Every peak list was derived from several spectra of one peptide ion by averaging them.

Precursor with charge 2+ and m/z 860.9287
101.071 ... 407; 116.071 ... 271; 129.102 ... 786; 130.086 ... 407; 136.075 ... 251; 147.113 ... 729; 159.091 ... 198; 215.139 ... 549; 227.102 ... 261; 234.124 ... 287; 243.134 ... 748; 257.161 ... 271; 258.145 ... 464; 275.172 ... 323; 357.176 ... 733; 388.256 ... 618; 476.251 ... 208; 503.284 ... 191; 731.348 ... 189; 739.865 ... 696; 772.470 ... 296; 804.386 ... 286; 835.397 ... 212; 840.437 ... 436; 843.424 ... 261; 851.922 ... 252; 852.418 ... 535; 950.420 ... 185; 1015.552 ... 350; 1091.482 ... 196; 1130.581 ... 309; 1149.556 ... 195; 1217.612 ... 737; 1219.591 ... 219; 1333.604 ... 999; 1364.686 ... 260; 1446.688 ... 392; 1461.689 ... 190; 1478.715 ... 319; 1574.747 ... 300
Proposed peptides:
1. LENFSDQDRIDLQK (99%)
Modifications: none
Elemental formula: C73H117N21O27
Explained intensity: 79%
Residues whose order the peaks leave open: Q7-D8, R9-I10
Annotated peaks:
- 1333.60: b11+
- 129.10: y1-H2O+
- 243.13: b2+
- 1217.61: y10+
- 357.18: b3+
- 147.11: y1+
- 739.87: y12++
- 388.26: y3+
- 215.14: a2+
- 852.42: precursor-NH3++
- 258.15: y2-NH3+
- 130.09: y1-NH3+
- 101.07: imm. Q
- 1446.69: b12+
- 1015.55: y8+
- 275.17: y2+
- 1478.72: y12+
- 1130.58: y9+
- 1574.75: b13+
- 772.47: y6+
- 804.39: y13++
- 257.16: y2-H2O+
- 1364.69: y11+
- 851.92: precursor-H2O++
- 503.28: y4+
- 1461.69: y12-NH3+
- 731.35: y12-NH3++

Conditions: The sample is from Escherichia coli. The spectra were recorded with HCD fragmentation.